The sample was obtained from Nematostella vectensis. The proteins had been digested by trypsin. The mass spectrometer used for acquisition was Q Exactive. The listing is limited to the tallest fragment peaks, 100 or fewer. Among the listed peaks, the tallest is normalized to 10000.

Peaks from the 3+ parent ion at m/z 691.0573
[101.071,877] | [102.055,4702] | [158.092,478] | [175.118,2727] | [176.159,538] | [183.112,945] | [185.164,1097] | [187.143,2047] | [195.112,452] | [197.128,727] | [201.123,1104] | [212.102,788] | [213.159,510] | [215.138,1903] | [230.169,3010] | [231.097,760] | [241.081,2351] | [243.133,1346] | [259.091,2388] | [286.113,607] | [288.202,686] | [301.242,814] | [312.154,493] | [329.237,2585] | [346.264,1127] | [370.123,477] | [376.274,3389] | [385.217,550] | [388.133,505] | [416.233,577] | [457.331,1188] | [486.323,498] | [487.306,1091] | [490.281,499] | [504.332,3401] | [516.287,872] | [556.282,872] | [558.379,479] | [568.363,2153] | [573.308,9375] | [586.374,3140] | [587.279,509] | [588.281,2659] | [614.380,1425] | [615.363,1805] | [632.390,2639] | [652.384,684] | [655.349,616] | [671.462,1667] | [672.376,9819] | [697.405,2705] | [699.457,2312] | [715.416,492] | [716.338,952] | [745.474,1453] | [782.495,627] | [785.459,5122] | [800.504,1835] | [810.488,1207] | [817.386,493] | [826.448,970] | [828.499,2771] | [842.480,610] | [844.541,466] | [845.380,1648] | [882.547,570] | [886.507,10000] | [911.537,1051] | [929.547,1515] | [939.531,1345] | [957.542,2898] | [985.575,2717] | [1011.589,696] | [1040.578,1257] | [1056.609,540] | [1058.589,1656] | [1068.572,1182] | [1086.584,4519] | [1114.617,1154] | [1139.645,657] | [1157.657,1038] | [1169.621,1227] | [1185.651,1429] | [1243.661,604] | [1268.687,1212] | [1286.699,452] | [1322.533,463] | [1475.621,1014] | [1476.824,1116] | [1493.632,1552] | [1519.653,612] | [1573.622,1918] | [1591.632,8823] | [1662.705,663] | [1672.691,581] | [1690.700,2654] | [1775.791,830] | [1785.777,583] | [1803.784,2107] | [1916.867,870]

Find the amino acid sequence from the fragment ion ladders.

The neutral mass is 2070.150 Da for the 3+ precursor at m/z 691.0573.

From the C-terminus, the y series, with water plus one proton (19.018) as its origin:
y1 175.118: +156.100 = R
y2 288.202: +113.084 = L/I
y4 516.287: +228.085 = perhaps M + P, or N + N (order unknown)
y5 573.308: +57.021 = G
y6 672.376: +99.068 = V
y7 785.459: +113.083 = L/I
y8 886.507: +101.048 = T
y9 985.575: +99.068 = V
y10 1114.617: +129.042 = E
y11 1243.661: +129.044 = E
Interval from the last y ion to the full peptide (MH+): 827.50 = an open gap

b series, read from the N-terminus, starting from a proton (1.007):
b2 457.331: +456.324 = perhaps K(+229.16) + V (order unknown)
b3 586.374: +129.043 = E
b4 699.457: +113.083 = L/I
b5 828.499: +129.042 = E
b6 957.542: +129.043 = E
b7 1086.584: +129.042 = E
b8 1185.651: +99.067 = V
b9 1286.699: +101.048 = T

These steps get as far as [gap 456.324]ELEEEVTLVG[gap 228.085]LR, leaving the gaps open. L is written for L/I.

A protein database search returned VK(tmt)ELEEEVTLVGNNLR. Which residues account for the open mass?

456.324 Da is VK(tmt), whose residues add up to 456.326.
228.085 Da is NN, whose residues add up to 228.086.
Whole peptide: calculated 2070.152 Da, measured 2070.150.

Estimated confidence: 0.99
Identified fragments:
y8	886.507
y6	672.376
y5	573.308
y7	785.459
Imm-E	102.055
b7	1086.584
b3	586.374
tag ion	230.169
b6	957.542
b5	828.499
y1	175.118
y9	985.575
int EE	259.091
int EE-H2O	241.081
b4	699.457
b3-H2O	568.363
int TL-CO	187.143
int TL	215.138
a5	800.504
a4	671.462
a7	1058.589
a6	929.547
b8	1185.651
int EL	243.133
b6-H2O	939.531
b9-H2O	1268.687
b5-H2O	810.488
b2	457.331
b7-H2O	1068.572
y10	1114.617
int VT	201.123
int LV-CO	185.164
int K(tmt)E	487.306
a8	1157.657
b13-H2O 2+	826.448
int VT-H2O	183.112
y4	516.287
y5-NH3	556.282
int EE-CO	231.097
int TL-H2O	197.128
y2	288.202
y6-NH3	655.349
int GNN	286.113
y11	1243.661
y3-NH3	385.217
int LV	213.159
int EEE	388.133
a3	558.379
y1-NH3	158.092
int EEE-H2O	370.123
b9	1286.699